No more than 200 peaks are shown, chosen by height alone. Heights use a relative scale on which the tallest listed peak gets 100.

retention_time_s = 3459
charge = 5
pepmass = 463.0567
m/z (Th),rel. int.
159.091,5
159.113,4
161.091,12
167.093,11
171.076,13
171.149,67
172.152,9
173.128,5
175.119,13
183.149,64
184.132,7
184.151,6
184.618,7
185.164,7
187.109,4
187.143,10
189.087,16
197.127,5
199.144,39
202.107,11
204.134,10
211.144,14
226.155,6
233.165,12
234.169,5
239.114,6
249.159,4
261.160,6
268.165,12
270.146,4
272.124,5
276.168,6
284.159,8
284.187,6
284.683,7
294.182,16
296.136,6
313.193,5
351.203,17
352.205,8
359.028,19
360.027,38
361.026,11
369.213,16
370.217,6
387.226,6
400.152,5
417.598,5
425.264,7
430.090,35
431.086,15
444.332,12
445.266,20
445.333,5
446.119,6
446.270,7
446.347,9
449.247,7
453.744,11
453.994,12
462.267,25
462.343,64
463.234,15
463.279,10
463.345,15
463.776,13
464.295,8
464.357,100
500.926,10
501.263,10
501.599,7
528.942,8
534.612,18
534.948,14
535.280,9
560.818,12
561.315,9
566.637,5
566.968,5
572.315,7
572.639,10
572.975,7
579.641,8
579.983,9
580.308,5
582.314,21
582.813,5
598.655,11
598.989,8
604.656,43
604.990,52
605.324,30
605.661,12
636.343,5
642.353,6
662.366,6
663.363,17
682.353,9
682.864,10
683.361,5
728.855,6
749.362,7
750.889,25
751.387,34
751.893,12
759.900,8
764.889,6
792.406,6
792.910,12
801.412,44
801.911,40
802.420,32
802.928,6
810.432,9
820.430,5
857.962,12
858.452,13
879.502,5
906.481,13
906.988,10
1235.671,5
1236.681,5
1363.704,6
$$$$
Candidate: VVSTLPITHQDWLRGKE[+57.0215]FK
Confidence in the match: 0.30
Other candidates: VVSTLPITHQDWLRGKEFK[+57.0215] (0.30); VVSTLPITHQDWLRGK[+57.0215]EFK (0.15)
Too few site-determining ions to place the modification firmly.
Neutral mass: 2310.247 Da
Fragment ions under the best match: 171.149 (a2) | 604.990 (y14³⁺ iso1) | 801.412 (y12²⁺) | 604.656 (y14³⁺) | 801.911 (y12²⁺ iso1) | 199.144 (b2) | 751.387 (y11²⁺ iso1) | 802.420 (y12²⁺ iso2) | 605.324 (y14³⁺ iso2) | 750.889 (y11²⁺) | 534.612 (y12³⁺) | 294.182 (y2) | 369.213 (b4-H2O) | 534.948 (y12³⁺ iso1) | 906.481 (y14²⁺) | 268.165 (b3-H2O) | 857.962 (y13²⁺) | 751.893 (y11²⁺ iso2) | 560.818 (y8²⁺) | 605.661 (y14³⁺ iso3) | 792.910 (y12-NH3²⁺) | 501.263 (y11³⁺ iso1) | 906.988 (y14²⁺ iso1) | 500.926 (y11³⁺) | 561.315 (y8²⁺ iso1) | 682.353 (y10²⁺) | 172.152 (a2 iso1) | 535.280 (y12³⁺ iso2) | 572.315 (y13³⁺) | 501.599 (y11³⁺ iso2) | 276.168 (y2-H2O) | 1363.704 (y10) | 792.406 (y12-H2O²⁺) | 387.226 (b4) | 370.217 (b4-H2O iso1) | 802.928 (y12²⁺ iso3) | 642.353 (y15³⁺) | 159.091 (imm W)

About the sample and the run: Species sampled: Mus musculus. Sample conditions: strain: C57BL/6; material: forebrain; time: postnatal day 0; genotype: Mettl14 conditional knockout (Nestin-Cre); treatment: Ythdf2 antibody pull-down; extract: co-immunoprecipitation, in-gel digest. Digest: trypsin. The instrument in this experiment was Q Exactive Plus; ions were fragmented by HCD.